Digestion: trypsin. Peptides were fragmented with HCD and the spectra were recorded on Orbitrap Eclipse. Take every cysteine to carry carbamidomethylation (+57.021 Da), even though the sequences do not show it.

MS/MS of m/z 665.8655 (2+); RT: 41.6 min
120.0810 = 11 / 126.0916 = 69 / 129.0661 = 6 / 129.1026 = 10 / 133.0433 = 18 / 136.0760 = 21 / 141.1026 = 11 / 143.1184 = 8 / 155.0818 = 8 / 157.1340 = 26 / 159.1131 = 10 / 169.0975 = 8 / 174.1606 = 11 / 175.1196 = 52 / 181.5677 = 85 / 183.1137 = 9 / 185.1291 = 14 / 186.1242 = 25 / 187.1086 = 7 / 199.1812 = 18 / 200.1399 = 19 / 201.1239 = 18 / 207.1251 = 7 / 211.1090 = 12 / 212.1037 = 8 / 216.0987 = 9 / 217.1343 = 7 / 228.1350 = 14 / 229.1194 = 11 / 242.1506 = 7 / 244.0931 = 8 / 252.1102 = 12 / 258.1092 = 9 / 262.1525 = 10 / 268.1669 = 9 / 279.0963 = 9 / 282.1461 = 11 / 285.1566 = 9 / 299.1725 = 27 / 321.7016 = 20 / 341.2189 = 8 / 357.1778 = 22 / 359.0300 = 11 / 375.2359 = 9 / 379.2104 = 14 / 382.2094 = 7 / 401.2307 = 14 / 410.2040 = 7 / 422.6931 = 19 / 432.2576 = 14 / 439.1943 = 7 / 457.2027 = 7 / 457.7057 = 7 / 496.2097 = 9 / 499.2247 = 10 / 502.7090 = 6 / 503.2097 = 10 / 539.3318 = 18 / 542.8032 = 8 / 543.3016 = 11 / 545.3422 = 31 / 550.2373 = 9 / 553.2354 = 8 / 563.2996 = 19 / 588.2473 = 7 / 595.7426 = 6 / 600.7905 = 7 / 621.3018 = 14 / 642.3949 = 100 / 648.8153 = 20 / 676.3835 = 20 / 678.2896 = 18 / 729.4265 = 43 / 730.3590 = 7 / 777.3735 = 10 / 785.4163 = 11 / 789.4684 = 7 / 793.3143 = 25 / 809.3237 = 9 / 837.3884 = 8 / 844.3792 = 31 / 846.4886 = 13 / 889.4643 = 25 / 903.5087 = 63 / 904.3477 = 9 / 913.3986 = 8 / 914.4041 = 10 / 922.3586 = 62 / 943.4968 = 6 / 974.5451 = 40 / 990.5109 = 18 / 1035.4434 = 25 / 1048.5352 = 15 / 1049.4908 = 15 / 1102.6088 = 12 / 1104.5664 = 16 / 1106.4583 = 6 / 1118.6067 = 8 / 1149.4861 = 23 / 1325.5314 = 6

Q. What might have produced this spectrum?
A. VEQAGGLIMK[Acetyl]SR (very high, 99%)

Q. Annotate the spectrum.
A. imm K(ac)-NH3 (126.09), y8 (903.51), y1 (175.12), y9 (974.55), internal-AGGL (299.17), b3 (357.18), y5 (676.38), y4 (563.30), a2 (201.12), y3 (432.26), internal-GGL (228.14), y7 (846.49), y10 (1102.61), b2-H2O (211.11), b2 (229.12), y2 (262.15), imm K(ac) (143.12), y10-H2O²⁺ (542.80), internal-GGLI (341.22), y6 (789.47), b4-H2O (410.20)

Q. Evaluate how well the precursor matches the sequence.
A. Error in ppm: +6.7 (calculated m/z 665.8610).

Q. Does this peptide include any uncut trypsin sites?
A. Zero missed sites.

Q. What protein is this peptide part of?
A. Protein phosphatase 2C homolog 1 (PTC1, P35182), residues 179 to 190.